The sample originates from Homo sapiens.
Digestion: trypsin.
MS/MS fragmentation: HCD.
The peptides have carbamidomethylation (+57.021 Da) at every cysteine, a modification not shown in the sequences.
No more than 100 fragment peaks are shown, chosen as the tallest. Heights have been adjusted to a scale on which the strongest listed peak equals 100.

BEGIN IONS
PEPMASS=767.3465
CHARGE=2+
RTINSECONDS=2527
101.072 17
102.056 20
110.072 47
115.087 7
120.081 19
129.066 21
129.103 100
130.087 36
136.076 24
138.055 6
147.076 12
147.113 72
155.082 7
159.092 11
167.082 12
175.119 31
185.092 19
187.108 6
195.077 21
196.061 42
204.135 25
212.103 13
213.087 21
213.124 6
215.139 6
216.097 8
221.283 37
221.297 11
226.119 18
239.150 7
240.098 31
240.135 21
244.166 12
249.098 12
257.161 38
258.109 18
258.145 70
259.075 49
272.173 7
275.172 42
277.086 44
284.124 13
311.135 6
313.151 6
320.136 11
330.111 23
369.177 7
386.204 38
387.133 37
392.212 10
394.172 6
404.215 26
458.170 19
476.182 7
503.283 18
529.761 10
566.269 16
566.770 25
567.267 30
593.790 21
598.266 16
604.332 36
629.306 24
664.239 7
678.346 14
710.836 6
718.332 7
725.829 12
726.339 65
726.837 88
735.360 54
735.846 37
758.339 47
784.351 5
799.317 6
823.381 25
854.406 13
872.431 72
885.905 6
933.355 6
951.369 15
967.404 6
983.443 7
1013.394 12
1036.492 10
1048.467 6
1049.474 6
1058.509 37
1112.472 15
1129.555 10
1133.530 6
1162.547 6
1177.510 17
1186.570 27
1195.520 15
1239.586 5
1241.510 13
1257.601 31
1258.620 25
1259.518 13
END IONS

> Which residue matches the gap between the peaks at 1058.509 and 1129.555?
Gap 71.046: alanine (A), residue mass 71.037.

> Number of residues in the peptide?
Residues: 13.

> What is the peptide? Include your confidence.
1) EM[+15.9949]AGAWHMTVEQK, probability 99%

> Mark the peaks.
- 101.072: immonium Q
- 102.056: a1
- 110.072: immonium H
- 129.066: int. AG
- 129.103: y1-H2O
- 130.087: y1-NH3
- 147.113: y1
- 159.092: immonium W
- 213.087: b2-CH4SO
- 240.098: int. EQ-H2O
- 257.161: y2-H2O
- 258.109: int. EQ
- 258.145: y2-NH3
- 259.075: b2-H2O
- 275.172: y2
- 277.086: b2
- 284.124: b3-CH4SO
- 330.111: b3-H2O
- 386.204: y3-H2O
- 387.133: b4-H2O
- 404.215: y3
- 458.170: b5-H2O
- 476.182: b5
- 503.283: y4
- 529.761: y8++
- 593.790: y10++
- 598.266: b6-CH4SO
- 604.332: y5
- 629.306: y11++
- 758.339: precursor-H2O++
- 799.317: b7
- 872.431: y7
- 967.404: b9-CH4SO
- 1013.394: b9-H2O
- 1058.509: y8
- 1112.472: b10-H2O
- 1129.555: y9
- 1186.570: y10
- 1195.520: b11-CH4SO
- 1239.586: y11-H2O
- 1241.510: b11-H2O
- 1257.601: y11
- 1259.518: b11